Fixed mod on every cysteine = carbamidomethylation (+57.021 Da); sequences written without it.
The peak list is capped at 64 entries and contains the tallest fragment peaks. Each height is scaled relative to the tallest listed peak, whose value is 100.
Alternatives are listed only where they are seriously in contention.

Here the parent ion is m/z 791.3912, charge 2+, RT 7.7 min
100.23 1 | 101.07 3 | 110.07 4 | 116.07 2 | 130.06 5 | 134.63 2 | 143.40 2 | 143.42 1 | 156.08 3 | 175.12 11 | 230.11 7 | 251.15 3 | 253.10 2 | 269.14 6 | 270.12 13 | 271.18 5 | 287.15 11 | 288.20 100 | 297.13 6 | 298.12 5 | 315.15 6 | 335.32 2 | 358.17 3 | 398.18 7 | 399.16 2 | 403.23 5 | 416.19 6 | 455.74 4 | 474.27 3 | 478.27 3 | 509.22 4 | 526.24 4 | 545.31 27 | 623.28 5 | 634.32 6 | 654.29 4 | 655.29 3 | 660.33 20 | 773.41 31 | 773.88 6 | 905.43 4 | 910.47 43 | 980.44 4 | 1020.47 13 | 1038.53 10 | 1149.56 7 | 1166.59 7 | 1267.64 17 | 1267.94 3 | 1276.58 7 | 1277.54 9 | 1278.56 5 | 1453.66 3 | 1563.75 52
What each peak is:
a1+ 101.07
immonium H 110.07
y1+ 175.12
internal TQ 230.11
internal HL 251.15
y2-NH3+ 271.18
a2+ 287.15
y2+ 288.20
b2-H2O+ 297.13
b2-NH3+ 298.12
b2+ 315.15
b3-H2O+ 398.18
b3-NH3+ 399.16
y3+ 403.23
b3+ 416.19
y8++ 455.74
b4-H2O+ 526.24
y5+ 545.31
y11++ 634.32
b5-H2O+ 654.29
b5-NH3+ 655.29
y6+ 660.33
y7+ 773.41
b7-NH3+ 905.43
y8+ 910.47
y9+ 1038.53
y10-NH3+ 1149.56
y10+ 1166.59
y11+ 1267.64
b11-H2O+ 1276.58
b11-NH3+ 1277.54
Best match: QWTQQHLDAADLR
Conf.: 99%
PTMs: none | Molecular formula: C68H104N22O22 | Calculated mass: 1580.7696 Da | Error: -1.1 ppm | Bonds covered: 10 of 12 | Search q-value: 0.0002 | Precursor neutral mass: 1580.768 Da | Order not fixed by the main ion series: Q1-W2

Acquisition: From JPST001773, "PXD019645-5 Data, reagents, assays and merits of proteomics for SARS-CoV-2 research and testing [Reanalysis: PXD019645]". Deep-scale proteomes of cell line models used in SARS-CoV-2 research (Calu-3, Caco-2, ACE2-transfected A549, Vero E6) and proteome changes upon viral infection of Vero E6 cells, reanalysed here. Protein cleavage by trypsin. Instrument = Orbitrap Fusion Lumos.